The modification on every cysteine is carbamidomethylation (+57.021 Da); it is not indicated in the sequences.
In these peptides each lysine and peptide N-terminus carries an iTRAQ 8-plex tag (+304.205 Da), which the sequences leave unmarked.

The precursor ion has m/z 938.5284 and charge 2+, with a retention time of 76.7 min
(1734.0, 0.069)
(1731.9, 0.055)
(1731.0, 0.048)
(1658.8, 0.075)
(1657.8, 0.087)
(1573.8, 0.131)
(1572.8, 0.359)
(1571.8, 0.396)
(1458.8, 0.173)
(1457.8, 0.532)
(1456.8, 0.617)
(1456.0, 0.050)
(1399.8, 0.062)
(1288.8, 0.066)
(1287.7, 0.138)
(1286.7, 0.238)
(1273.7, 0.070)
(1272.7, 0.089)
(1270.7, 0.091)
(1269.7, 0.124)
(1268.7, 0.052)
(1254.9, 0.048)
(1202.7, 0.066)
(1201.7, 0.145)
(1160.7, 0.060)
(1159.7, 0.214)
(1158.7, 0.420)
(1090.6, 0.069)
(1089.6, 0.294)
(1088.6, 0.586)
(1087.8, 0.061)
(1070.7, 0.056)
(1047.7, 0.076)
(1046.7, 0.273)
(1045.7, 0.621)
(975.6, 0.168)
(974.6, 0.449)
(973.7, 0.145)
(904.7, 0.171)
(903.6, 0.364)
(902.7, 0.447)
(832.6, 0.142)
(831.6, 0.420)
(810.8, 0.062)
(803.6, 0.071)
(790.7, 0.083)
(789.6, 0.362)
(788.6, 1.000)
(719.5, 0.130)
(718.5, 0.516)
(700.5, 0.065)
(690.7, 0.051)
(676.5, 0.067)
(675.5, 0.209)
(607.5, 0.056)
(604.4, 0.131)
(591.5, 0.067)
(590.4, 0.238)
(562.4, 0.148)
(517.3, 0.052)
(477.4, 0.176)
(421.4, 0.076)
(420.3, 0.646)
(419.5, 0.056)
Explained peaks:
517.3 → y4
604.4 → y5
675.5 → y6
788.6 → y7
903.6 → y8
974.6 → y9
1045.7 → y10
1158.7 → y11
1286.7 → y12
1399.8 → y13
1456.8 → y14
420.3 → b1
477.4 → b2
590.4 → b3
718.5 → b4
831.6 → b5
902.7 → b6
973.7 → b7
1088.6 → b8
1201.7 → b9
1272.7 → b10
1268.7 → y12-H2O
1269.7 → y12-NH3
1070.7 → b8-H2O
1254.9 → b10-H2O
1456.0 → b12-NH3
562.4 → a3
690.7 → a4
803.6 → a5
421.4 → b1+i
591.5 → b3+i
676.5 → y6+i
719.5 → b4+i
789.6 → y7+i
832.6 → b5+i
904.7 → y8+i
975.6 → y9+i
1046.7 → y10+i
1089.6 → b8+i
1159.7 → y11+i
1202.7 → b9+i
1270.7 → y12-NH3+i
1273.7 → b10+i
1287.7 → y12+i
1457.8 → y14+i
Peptide matches: {"DGLQLAADIASLQTR": 0.99}
Modified residues: only the fixed ones; Chemical formula: C73[13C]7H138N23[15N]O27; Error: +2.9 ppm; Intensity explained: 84%; Cleavages seen: 11 of 14; Measured neutral mass: 1875.042 Da; Stretches of unproven order: L12-R15

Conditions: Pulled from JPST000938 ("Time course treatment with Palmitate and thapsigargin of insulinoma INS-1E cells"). The sample was sourced from Rattus rattus. Sample details: material: INS-1E insulinoma cells; strain: INS-1E. Proteolytic enzyme: trypsin. Instrument used: LTQ Orbitrap Velos. Fragmentation used: CID. The fragment scans are low resolution (about ±0.5 m/z).